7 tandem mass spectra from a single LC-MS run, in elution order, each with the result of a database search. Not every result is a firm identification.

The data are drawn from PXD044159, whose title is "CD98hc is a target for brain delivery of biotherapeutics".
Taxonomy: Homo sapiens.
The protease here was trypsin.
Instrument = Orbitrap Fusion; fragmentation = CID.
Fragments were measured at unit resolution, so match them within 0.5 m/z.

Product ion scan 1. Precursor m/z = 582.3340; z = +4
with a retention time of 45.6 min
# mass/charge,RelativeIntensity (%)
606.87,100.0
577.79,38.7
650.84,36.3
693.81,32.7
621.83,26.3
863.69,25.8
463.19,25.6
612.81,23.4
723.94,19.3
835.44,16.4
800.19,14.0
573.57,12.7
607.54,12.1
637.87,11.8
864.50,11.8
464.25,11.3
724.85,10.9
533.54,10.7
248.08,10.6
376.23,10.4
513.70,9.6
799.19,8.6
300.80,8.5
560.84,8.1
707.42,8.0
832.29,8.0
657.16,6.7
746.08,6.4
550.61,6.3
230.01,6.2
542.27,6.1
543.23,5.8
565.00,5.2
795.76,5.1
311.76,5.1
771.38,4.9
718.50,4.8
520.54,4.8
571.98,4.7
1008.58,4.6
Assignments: none made
Putative peptide: unknown

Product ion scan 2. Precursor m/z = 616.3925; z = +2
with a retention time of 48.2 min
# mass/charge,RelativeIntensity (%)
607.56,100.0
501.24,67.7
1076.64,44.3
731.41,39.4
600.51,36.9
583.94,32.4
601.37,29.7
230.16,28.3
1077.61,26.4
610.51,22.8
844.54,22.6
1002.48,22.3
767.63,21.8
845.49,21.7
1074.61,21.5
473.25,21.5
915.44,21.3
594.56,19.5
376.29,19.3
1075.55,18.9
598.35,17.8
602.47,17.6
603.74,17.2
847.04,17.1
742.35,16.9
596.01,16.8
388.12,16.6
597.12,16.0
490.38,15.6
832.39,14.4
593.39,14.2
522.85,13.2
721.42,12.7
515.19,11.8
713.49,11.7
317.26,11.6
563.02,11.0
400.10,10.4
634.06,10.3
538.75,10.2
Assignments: 376.29 is y1 +K[TMT6plex], 490.38 is y2 +N, 731.41 is y4 +IQ, 844.54 is y5 +L, 915.44 is y6 +A, 317.26 is b1 +[TMT6plex]-S, 388.12 is b2 +A, 501.24 is b3 +L, 742.35 is b5 +IQ, 600.51 is y3-H2O, 473.25 is a3 or y2-NH3, 607.56 is precursor-H2O++
Putative peptide: [TMT6plex]-SALIQNK[TMT6plex] 70%

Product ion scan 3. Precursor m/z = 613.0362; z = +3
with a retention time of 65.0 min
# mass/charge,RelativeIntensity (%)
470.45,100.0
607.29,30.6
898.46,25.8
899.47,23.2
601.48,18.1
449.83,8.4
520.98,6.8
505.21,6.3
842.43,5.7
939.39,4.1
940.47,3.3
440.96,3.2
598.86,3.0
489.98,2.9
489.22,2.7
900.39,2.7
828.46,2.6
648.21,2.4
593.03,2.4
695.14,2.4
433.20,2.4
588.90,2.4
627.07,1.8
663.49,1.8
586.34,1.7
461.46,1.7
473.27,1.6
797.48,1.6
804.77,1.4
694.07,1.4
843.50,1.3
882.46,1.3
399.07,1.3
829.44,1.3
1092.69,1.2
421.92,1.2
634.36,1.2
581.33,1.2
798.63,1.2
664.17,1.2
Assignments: none made
Putative peptide: none found

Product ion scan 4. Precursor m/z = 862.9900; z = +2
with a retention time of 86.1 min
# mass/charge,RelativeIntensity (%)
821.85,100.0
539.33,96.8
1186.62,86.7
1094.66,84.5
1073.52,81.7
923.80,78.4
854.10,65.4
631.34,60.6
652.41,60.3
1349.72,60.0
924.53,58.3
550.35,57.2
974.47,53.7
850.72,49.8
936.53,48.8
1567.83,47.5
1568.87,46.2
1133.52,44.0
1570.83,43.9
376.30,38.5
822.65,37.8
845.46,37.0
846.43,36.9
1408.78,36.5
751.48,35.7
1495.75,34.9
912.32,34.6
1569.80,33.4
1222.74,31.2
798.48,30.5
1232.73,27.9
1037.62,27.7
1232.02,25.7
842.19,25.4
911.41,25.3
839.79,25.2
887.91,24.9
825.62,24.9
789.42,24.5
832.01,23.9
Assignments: none made
Putative peptide: no reliable match

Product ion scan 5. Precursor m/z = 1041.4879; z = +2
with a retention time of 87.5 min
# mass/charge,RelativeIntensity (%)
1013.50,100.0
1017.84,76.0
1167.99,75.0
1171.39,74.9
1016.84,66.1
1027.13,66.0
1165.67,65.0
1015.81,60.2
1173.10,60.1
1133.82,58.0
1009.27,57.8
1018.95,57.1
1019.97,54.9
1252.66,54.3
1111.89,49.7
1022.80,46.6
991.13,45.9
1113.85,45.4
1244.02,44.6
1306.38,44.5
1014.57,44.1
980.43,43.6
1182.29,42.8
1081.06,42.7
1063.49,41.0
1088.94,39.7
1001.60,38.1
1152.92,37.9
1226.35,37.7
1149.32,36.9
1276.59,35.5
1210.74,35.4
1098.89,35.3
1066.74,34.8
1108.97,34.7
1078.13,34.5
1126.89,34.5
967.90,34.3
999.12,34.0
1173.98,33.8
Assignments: none made
Putative peptide: no confident match

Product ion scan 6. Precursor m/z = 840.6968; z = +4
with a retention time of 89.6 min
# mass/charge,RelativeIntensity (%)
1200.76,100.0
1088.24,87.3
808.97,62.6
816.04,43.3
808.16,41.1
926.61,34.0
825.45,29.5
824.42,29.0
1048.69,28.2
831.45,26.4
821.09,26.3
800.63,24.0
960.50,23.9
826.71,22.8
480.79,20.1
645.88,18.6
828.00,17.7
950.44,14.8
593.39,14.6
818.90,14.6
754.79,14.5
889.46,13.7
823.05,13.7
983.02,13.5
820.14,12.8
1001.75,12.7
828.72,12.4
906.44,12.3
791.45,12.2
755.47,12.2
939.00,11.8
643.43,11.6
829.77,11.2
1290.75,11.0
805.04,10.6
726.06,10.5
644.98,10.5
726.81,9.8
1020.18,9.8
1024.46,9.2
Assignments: 831.45 is y7, 926.61 is y17++, 983.02 is y18++ +L, 1088.24 is y20++ +PL, 726.06 is y20+++, 1200.76 is y22++ +PQ, 1001.75 is y28+++, 889.46 is b6, 960.50 is b7 +A, 480.79 is b7++, 593.39 is b9++ +PQ, 823.05 is b14-H2O++
Putative peptide: [TMT6plex]-QPPVTHAPQPLLPGSVRPLPC[Carbamidomethyl]GPQEAAC[Carbamidomethyl]R 90%

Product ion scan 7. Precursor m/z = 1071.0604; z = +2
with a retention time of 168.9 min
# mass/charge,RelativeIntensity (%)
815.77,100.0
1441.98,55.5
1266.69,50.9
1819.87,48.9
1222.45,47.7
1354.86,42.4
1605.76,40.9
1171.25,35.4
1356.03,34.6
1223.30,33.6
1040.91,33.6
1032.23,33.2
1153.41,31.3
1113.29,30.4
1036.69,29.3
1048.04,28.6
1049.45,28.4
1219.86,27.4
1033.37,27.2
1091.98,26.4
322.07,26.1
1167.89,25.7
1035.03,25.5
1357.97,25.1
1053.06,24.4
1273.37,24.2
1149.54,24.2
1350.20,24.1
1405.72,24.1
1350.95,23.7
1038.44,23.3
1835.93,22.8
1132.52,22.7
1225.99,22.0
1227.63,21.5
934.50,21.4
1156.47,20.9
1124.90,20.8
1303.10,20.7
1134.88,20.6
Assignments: none made
Putative peptide: no reliable match